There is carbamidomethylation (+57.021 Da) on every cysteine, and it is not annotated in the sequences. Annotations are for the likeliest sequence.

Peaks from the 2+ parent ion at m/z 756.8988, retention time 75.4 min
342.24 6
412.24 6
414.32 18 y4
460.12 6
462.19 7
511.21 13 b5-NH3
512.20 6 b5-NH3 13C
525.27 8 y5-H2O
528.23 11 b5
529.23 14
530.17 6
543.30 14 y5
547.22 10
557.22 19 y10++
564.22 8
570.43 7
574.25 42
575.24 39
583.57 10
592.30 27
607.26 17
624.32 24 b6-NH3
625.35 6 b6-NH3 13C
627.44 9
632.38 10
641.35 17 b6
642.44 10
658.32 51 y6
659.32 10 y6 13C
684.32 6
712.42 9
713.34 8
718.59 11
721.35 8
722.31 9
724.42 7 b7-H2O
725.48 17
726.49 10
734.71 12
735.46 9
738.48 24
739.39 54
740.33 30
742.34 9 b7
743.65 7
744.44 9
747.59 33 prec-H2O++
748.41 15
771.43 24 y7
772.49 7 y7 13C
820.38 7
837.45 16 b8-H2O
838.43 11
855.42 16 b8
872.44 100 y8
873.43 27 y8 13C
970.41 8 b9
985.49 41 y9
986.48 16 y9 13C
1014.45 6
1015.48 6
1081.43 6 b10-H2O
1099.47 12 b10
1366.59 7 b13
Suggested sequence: GIDNQITIDEPVAK (confidence 99%)
Molecular formula: C65H109N17O24 | Calculated monoisotopic mass: 1511.7831 Da | Precursor mass error: -0.1 ppm | Share of listed intensity explained: 51% | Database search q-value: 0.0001 | Observed mass: 1511.783 Da

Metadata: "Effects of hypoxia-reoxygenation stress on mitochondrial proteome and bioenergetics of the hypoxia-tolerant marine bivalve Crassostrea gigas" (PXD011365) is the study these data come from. Sample from Magallana gigas. The sample: material: gill mitochondria; extract: phosphoprotein-enriched mitochondrial proteins. Enzyme used for proteolysis: trypsin. The fragments were produced by CID. Fragment tolerance: 0.5 m/z.